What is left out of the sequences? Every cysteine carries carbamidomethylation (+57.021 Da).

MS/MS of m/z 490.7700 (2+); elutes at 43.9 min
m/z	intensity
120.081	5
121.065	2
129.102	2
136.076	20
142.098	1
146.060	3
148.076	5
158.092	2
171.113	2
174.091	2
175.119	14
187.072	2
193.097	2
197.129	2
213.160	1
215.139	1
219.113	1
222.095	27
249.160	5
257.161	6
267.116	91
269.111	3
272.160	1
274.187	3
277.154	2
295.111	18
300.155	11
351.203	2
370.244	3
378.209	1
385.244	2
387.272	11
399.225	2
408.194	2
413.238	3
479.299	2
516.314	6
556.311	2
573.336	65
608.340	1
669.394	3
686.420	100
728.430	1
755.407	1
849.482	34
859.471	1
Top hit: MYLGEIVR 0.45; or MYLGELVR 0.45
Leucine and isoleucine cannot be told apart here.
Observed mass: 979.525 Da
Fragment annotation (first sequence): 175.12 y1 | 274.19 y2 | 387.27 y3 | 516.31 y4 | 573.34 y5 | 686.42 y6 | 849.48 y7 | 295.11 b2 | 408.19 b3 | 158.09 y1-NH3 | 257.16 y2-NH3 | 370.24 y3-NH3 | 556.31 y5-NH3 | 669.39 y6-NH3 | 267.12 a2 | 171.11 int(LG) | 187.07 int(GE) | 213.16 int(IV) | 249.16 int(YL-CO) | 277.15 int(YL) | 300.16 int(LGE) | 399.23 int(GEIV) | 413.24 int(LGEI) | 136.08 imm Y

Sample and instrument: Sample origin: Homo sapiens. Fragmentation was done with HCD.